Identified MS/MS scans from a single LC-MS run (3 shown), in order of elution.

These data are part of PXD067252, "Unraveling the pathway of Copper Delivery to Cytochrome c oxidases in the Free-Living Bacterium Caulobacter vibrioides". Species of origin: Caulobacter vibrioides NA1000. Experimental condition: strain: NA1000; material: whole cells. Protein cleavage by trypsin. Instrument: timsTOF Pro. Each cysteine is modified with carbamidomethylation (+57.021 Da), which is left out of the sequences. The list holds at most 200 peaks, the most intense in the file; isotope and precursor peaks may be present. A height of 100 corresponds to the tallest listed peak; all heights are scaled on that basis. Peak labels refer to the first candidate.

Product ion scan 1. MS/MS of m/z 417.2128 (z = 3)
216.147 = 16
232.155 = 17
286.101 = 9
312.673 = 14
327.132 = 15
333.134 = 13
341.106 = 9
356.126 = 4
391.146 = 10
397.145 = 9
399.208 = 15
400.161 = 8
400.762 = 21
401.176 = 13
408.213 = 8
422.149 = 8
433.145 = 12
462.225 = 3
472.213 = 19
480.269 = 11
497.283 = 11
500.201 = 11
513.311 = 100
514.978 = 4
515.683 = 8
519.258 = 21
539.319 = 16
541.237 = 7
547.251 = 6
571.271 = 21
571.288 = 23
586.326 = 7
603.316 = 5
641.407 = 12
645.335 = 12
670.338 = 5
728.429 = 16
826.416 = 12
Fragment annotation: 513.311 y5, 641.407 y6 +K, 728.429 y7 +S, 391.146 TSDS internal
Sequence: MTSDSSKPLAGR
Confidence in the match: fairly confident, 90%
Mods: none
Mass error: +2.7 ppm
Matched intensity: 26%
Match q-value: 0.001

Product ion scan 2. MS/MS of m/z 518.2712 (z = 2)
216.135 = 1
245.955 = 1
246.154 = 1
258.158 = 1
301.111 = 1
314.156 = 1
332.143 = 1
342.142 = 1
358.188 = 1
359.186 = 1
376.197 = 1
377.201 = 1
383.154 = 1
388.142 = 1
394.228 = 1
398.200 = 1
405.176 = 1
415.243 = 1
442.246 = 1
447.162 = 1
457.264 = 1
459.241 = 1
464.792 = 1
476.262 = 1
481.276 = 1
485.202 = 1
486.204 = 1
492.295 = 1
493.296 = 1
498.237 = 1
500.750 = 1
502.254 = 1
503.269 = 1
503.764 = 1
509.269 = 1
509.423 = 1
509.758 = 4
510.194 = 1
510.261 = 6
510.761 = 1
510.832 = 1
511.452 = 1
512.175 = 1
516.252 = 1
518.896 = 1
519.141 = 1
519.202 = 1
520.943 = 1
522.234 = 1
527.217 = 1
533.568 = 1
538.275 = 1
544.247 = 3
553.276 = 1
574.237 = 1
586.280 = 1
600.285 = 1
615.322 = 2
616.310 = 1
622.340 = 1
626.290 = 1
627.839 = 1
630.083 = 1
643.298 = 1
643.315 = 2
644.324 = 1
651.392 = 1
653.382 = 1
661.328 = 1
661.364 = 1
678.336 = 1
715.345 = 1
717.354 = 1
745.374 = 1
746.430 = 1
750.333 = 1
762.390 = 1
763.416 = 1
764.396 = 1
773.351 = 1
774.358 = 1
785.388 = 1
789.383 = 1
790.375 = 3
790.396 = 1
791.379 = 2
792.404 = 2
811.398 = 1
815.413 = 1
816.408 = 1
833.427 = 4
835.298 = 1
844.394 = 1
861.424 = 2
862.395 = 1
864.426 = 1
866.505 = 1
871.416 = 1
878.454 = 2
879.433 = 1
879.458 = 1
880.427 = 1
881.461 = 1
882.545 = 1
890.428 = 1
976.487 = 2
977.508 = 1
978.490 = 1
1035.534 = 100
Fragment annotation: 246.154 y2 +AR, 492.295 y4 +VF, 792.404 y7 +NGE, 879.433 y8 +S, 358.188 b3 +RSN, 544.247 b5 +GE, 643.315 b6 +V, 790.375 b7 +F, 861.424 b8 +A, 376.197 y3-NH3, 661.328 y6-NH3, 862.395 y8-NH3, 527.217 b5-NH3, 626.290 b6-NH3, 773.351 b7-NH3, 844.394 b8-NH3, 516.252 a5, 615.322 a6, 762.390 a7, 833.427 a8, 509.269 precursor-H2O 2+, 509.758 precursor-NH3 2+, 1035.534 precursor, 377.201 y3-NH3 13C, 774.358 b7-NH3 13C, 791.379 b7 13C
Sequence: RSNGEVFAR
Confidence in the match: fairly confident, 90%
Mods: none
Mass error: +2.0 ppm
Matched intensity: 75%
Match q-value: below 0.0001

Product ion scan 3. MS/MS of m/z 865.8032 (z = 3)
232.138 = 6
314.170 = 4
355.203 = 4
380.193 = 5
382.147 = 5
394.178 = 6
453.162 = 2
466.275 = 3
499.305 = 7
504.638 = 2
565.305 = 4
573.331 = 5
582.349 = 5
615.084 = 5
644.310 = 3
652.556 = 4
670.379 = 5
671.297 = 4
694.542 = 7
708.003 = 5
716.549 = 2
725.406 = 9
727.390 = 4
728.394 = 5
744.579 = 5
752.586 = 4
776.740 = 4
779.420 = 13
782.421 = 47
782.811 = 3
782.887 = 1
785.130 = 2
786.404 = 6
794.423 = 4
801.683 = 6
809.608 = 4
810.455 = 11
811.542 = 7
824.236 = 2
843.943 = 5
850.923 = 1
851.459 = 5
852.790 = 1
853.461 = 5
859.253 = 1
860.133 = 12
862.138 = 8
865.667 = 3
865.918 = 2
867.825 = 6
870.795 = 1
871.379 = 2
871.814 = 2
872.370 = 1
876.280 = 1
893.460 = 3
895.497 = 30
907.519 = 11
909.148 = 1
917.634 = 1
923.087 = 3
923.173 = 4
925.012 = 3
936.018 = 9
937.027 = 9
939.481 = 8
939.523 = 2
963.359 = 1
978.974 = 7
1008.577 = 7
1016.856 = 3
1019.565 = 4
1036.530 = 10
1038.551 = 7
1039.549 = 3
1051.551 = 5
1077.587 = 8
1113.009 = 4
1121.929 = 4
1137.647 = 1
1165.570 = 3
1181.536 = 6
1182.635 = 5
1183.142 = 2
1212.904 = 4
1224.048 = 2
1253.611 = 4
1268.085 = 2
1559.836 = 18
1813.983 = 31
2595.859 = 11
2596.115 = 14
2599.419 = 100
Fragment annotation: 232.138 y2 +GR, 499.305 y5 +GPI, 725.406 y7 +PE, 782.421 y8 +G, 895.497 y9 +L, 1008.577 y10 +L, 573.331 y11 2+ +H, 779.420 y15 2+, 582.349 b5, 810.455 b7 +LD, 939.481 b8 +E, 1038.551 b9 +V, 1137.647 b10 +V, 794.423 b14 2+, 1813.983 b16 +LL, 907.519 b16 2+, 936.018 b17 2+ +G, 1077.587 b20 2+ +PEG, 1182.635 b22 2+ +PI, 565.305 b5-NH3, 860.133 precursor-NH3 3+, 1039.549 b9 13C, 1183.142 b22 2+ 13C
Sequence: LRPQSLDEVVGQQHLLGPEGPIGR
Confidence in the match: confident, 99%
Mods: none
Mass error: -2.0 ppm
Matched intensity: 38%
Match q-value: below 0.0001